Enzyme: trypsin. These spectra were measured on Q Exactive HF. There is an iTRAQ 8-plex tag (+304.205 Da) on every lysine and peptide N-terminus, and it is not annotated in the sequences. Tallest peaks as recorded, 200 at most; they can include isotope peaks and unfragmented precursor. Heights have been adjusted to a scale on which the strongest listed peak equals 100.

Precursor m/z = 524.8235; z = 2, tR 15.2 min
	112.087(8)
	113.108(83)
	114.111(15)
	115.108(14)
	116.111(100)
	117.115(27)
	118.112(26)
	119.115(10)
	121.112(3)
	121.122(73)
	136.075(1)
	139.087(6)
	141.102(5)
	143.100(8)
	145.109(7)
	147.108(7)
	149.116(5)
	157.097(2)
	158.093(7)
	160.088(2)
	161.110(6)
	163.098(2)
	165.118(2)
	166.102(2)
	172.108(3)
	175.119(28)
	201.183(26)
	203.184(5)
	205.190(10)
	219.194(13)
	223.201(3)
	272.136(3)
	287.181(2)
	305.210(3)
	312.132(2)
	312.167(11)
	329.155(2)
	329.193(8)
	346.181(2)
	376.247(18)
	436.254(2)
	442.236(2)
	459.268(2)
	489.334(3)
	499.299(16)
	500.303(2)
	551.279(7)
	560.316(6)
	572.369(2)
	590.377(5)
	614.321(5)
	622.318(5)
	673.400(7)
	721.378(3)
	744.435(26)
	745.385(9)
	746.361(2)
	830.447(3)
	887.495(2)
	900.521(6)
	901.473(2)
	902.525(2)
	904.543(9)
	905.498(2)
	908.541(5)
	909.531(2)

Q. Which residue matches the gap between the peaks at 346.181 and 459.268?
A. Taking the difference yields 113.087, in agreement with leucine or isoleucine (L/I), residue mass 113.084.

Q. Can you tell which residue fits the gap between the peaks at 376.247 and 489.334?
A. Peak-to-peak difference 113.087; matches leucine or isoleucine (L/I), residue mass 113.084.

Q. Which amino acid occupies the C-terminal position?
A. R, arginine.

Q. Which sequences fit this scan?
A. {"AITLGNR": "confident, 99%"}

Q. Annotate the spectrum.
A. y1 (175.119); y3 (346.181); y4 (459.268); y5 (560.316); y6 (673.400); b1 (376.247); b2 (489.334); b3 (590.377); y1-17 (158.093); y2-17 (272.136); y3-17 (329.155); y4-17 (442.236); b3-18 (572.369); immonium R-17 (112.087); tag reporter (113.108); tag reporter (114.111); tag reporter (115.108); tag reporter (116.111); tag reporter (117.115); tag reporter (118.112); tag reporter (119.115); tag reporter (121.112); tag reporter (121.122)

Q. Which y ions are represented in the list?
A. y1, y3, y4, y5 and y6.

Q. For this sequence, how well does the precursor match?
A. The error is -1.8 ppm, given a calculated m/z of 524.8245.

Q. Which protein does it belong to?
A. Dihydropyrimidinase-related protein 1 (A0A3Q1FPB6), residues 343 to 349 (shared; other genes: 1).

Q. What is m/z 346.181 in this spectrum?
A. Ion: y3. m/z: 346.181. Corresponds to the last 3 residues (GNR), charge 1+.